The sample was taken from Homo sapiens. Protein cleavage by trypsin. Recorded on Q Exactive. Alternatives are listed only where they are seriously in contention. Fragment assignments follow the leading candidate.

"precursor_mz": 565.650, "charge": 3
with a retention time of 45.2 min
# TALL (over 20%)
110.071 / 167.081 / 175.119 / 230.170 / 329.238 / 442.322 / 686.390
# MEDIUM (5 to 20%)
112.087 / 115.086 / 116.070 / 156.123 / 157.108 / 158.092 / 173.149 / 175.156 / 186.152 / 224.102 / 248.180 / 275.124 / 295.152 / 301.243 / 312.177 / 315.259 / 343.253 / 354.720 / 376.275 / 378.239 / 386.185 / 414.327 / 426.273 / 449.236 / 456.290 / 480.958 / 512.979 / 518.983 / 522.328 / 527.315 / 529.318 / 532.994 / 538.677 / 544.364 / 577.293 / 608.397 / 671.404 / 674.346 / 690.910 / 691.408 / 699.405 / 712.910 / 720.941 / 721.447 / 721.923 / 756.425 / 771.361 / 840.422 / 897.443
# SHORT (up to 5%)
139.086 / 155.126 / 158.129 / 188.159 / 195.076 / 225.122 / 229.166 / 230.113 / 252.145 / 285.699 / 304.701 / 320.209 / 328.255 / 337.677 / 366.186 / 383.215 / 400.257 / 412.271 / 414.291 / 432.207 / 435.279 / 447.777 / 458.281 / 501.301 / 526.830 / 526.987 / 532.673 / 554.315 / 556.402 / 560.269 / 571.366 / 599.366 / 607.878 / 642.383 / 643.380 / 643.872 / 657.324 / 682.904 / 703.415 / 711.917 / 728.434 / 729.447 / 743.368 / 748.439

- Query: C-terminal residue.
  Arginine, i.e. R.

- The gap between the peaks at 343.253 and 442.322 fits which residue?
  The gap amounts to 99.069; the matching residue is valine (V) at residue mass 99.068.

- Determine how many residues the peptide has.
  Its length is 10 residues.

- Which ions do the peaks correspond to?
  112.087 (R-17 immonium), 157.108 (y1-18), 158.092 (y1-17), 175.119 (y1), 230.170 (whole tag), 315.259 (a1), 343.253 (b1), 414.327 (a2), 442.322 (b2), 456.290 (y6-98(2+)), 522.328 (b5(2+)), 532.994 (prec-98(3+)), 554.315 (y5-98), 571.366 (b3), 599.366 (b7(2+)), 674.346 (b8-17(2+)), 686.390 (b4)

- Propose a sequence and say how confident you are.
  * (+229.16)-LVEDK(+229.16)PGS(+79.97)RR (0.99)

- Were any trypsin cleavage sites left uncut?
  After R9; 1 in total.

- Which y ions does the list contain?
  y1.

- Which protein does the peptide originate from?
  Serine/arginine-rich splicing factor 4 (SRSF4, Q08170), residues 172 to 181.

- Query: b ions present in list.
  b1, b2, b3, b4, b5 and b7.